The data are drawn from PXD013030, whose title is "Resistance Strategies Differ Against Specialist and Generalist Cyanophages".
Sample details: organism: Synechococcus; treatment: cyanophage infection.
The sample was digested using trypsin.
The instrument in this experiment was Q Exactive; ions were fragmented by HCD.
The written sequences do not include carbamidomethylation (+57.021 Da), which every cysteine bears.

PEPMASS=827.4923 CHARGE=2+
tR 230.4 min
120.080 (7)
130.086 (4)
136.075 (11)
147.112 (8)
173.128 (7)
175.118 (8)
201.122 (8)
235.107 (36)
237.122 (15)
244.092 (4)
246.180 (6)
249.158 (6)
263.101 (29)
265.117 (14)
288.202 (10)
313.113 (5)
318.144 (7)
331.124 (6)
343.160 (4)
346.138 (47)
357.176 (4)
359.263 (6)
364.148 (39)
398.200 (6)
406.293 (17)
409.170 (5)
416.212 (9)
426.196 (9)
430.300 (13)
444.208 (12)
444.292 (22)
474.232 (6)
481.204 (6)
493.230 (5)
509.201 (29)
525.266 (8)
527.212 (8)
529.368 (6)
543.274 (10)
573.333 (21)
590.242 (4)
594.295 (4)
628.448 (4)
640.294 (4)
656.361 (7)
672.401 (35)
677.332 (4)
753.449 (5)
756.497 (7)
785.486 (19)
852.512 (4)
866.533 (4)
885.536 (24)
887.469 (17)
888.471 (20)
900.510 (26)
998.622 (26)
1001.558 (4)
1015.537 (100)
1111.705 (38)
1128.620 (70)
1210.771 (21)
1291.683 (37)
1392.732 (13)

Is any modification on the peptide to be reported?
None to report.

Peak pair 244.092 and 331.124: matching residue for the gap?
The gap is 87.032, which matches serine (S), residue mass 87.032.

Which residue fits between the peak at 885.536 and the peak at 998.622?
gap=113.086; residue=leucine or isoleucine (L/I); residue mass=113.084

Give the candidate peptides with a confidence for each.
{"GADSLVLLEQVVALVK": "near certain"}

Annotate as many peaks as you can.
130.086 [y1-NH3]; 147.112 [y1]; 244.092 [b3]; 246.180 [y2]; 313.113 [b4-H2O]; 331.124 [b4]; 357.176 [internal EQV]; 359.263 [y3]; 416.212 [a5]; 426.196 [b5-H2O]; 430.300 [y4]; 444.208 [b5]; 525.266 [b6-H2O]; 529.368 [y5]; 543.274 [b6]; 656.361 [b7]; 756.497 [y7]; 885.536 [y8]; 998.622 [y9]; 1111.705 [y10]; 1210.771 [y11]
Likely co-fragmented peptide: DFTYIDDIVEGVLR, 2+, precursor 827.92. Ions: 175.118 [y1]; 263.101 [b2]; 288.202 [y2]; 364.148 [b3]; 444.292 [y4]; 527.212 [b4]; 573.333 [y5]; 640.294 [b5]; 672.401 [y6]; 785.486 [y7]; 900.510 [y8]; 1015.537 [y9]; 1128.620 [y10]; 1291.683 [y11]; 1392.732 [y12]